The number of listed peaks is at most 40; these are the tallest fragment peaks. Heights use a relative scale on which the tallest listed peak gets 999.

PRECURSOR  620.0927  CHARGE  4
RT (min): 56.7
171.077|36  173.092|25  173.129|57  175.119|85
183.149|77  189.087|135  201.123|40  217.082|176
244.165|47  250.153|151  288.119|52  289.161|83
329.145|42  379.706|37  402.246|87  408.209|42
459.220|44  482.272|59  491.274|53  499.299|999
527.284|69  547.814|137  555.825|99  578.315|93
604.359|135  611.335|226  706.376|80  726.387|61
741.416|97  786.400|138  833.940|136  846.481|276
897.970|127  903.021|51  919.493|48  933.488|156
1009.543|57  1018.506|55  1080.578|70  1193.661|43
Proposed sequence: SEAEQKLPLGTRLDQQALPLGGR
P(correct): 99%
PTMs: none
Calculated mass: 2476.3398 Da
Error: +0.8 ppm
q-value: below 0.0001
Protein match: RNA-binding protein 10 (Rbm10, Q99KG3)
Location: 241-263
Observed mass: 2476.342 Da
Residues whose order the peaks leave open: S1-E2, E4-K6, P8-L9, T11-Q15
Fragment assignments: 175.12 (y1); 189.09 (a2); 217.08 (b2); 250.15 (y5^2); 288.12 (b3); 289.16 (y3); 329.15 (internal AEQ); 402.25 (y4); 482.27 (y5-NH3); 499.30 (y5); 527.28 (b10^2); 741.42 (y14^2); 786.40 (b7); 833.94 (b15^2); 846.48 (y16^2); 897.97 (b16^2); 903.02 (y17^2); 933.49 (b17^2)

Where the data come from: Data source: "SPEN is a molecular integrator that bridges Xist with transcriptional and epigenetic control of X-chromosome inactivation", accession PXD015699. The analysed material came from Mus musculus. The sample: material: nuclear extract; extract: GFP-trap immunoprecipitate. The protein sample was treated with trypsin for digestion. Tandem mass spectra were obtained on Q Exactive HF-X by means of HCD fragmentation.